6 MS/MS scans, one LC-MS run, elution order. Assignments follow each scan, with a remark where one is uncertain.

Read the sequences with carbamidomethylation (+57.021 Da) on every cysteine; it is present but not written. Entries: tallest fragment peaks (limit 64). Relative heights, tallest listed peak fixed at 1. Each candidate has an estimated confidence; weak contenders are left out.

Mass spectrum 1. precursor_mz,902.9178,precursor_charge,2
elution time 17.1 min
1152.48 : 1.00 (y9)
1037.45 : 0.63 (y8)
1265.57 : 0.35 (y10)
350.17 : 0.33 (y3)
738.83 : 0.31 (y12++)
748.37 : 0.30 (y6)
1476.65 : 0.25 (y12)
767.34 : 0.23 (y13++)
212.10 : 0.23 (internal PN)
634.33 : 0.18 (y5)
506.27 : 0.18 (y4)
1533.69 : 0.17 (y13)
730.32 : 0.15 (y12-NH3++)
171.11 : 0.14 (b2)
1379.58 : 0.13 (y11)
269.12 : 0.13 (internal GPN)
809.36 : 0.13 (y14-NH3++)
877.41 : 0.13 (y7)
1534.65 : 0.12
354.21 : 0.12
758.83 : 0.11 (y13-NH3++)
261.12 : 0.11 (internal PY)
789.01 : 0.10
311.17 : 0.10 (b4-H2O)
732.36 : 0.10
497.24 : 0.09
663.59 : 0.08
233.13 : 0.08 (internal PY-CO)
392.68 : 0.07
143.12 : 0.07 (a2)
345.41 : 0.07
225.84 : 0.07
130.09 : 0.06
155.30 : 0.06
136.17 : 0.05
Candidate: VATGPNLDCENQRPYA (0.99)
Mass error: +0.0 ppm
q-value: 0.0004

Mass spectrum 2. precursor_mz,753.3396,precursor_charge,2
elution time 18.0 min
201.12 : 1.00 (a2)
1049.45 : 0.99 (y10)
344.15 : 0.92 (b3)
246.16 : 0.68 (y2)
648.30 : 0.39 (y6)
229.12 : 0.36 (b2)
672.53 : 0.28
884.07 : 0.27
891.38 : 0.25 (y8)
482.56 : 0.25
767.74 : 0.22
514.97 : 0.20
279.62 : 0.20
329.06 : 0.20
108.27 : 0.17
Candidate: DLDLGTNEGETDAR (0.90)
Mass error: +0.3 ppm
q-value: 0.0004

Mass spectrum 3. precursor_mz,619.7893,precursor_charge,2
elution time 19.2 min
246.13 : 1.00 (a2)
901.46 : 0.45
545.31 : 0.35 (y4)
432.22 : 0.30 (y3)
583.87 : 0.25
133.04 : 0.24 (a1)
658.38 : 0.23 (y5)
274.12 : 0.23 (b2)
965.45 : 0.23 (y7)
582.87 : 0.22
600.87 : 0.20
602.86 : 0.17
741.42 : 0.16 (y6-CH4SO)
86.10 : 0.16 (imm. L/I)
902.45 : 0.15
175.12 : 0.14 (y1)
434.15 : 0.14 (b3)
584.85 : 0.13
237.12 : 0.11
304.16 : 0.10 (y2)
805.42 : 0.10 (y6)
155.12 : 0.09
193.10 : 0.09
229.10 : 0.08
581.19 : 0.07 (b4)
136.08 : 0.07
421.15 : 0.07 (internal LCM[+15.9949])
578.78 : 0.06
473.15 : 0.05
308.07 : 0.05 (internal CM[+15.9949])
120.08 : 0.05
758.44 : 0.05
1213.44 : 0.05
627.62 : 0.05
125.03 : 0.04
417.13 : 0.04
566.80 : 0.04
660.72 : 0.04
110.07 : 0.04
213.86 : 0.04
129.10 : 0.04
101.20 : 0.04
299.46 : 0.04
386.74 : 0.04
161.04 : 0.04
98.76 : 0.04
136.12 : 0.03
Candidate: CLCM[+15.9949]IIQER (0.99)
Mass error: +1.9 ppm
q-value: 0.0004

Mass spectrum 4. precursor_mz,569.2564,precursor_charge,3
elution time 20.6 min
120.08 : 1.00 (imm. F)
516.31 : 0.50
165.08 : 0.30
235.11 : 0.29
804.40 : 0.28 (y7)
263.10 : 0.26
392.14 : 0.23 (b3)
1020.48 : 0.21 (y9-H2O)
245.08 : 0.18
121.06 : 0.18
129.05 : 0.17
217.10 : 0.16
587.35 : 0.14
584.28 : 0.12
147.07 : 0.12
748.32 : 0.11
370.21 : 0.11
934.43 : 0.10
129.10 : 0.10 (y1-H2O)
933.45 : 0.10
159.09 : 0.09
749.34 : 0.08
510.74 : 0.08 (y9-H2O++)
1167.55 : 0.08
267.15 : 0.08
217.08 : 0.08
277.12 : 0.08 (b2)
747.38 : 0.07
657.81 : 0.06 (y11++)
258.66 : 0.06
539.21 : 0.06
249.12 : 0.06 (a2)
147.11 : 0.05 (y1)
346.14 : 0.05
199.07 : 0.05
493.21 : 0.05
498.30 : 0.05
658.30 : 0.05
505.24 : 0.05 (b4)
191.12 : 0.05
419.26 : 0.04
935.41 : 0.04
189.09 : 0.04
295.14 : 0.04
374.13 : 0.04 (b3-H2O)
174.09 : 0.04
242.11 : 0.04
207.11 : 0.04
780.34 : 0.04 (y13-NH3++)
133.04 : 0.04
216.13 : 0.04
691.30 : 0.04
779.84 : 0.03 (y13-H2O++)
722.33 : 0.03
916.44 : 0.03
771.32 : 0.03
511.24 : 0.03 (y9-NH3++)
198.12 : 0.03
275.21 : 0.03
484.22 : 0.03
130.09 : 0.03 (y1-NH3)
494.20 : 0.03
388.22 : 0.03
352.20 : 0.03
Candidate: EFDIYM[+15.9949]SDITNVDK (0.50); alternatively FEDVASRFSDCSSAK (0.10)
Different peptides fit this precursor.

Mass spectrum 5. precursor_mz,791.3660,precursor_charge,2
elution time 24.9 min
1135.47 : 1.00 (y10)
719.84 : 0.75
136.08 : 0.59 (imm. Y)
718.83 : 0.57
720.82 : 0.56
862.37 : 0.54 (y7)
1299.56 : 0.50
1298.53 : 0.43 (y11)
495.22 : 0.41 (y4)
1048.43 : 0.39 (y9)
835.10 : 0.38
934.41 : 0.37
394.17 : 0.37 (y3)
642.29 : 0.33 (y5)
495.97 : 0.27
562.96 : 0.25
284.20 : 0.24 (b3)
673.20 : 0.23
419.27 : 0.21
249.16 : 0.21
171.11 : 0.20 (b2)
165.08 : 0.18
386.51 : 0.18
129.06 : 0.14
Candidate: LGIYSDAGYFTCSK (0.99)
Mass error: -0.4 ppm
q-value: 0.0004

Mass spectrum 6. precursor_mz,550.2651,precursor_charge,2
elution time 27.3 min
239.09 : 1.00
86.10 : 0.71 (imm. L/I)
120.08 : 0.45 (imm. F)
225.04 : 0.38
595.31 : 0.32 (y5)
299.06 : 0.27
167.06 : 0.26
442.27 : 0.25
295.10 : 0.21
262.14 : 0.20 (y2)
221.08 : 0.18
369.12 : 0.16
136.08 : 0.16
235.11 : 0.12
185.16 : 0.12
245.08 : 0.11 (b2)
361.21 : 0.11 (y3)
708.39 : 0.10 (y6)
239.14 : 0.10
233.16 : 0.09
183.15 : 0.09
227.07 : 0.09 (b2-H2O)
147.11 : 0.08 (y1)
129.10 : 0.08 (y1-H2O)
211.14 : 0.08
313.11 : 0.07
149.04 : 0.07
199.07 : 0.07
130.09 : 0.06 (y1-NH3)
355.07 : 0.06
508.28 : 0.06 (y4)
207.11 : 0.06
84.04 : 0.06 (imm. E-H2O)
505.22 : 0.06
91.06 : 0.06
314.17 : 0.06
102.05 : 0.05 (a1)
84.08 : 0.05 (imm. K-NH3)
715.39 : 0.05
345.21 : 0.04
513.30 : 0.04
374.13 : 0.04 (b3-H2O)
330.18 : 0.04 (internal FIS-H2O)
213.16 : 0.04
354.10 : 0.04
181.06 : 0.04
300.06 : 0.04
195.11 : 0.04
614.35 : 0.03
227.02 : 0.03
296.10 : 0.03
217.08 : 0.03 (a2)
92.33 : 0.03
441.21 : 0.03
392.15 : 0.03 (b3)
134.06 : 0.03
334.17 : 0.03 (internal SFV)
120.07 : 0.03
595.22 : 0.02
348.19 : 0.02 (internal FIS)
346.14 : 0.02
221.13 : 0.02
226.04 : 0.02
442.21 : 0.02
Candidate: EDFISFVDK (0.90)
Mass error: -7.0 ppm
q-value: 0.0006

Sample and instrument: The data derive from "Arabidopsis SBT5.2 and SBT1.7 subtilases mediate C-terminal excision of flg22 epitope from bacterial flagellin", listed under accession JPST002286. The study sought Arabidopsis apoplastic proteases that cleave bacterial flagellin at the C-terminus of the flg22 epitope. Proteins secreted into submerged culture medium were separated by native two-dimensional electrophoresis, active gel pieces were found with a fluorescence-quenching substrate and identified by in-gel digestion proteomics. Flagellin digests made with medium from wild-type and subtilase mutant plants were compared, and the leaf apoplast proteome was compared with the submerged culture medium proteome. Digestion was done with trypsin. MS/MS on Q Exactive, fragmentation by HCD.